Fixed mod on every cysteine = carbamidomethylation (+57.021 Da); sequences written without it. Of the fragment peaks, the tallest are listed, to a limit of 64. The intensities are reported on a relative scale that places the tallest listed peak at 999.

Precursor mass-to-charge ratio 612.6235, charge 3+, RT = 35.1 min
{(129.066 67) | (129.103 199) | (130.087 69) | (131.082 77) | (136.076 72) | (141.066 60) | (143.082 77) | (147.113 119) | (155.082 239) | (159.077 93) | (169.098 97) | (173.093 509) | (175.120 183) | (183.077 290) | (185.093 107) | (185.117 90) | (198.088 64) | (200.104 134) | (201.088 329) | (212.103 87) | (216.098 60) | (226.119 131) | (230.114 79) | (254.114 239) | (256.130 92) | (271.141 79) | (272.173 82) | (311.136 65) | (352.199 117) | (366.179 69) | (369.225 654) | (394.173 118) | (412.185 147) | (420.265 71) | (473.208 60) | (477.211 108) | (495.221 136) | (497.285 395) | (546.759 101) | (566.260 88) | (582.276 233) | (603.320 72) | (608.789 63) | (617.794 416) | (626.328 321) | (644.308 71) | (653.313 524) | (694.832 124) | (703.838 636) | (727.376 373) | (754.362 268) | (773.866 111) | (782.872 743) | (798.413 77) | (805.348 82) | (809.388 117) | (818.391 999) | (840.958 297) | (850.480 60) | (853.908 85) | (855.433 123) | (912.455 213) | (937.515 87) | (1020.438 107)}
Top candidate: no peptide assigned
Precursor neutral mass: 1834.849 Da

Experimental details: Sample source (organism): Homo sapiens. Sample details: strain: A375 melanoma cell line; material: cells; extract: streptavidin enrichment of biotinylated proteins. The peptides come from proteins digested with trypsin. Setup: Q Exactive, HCD.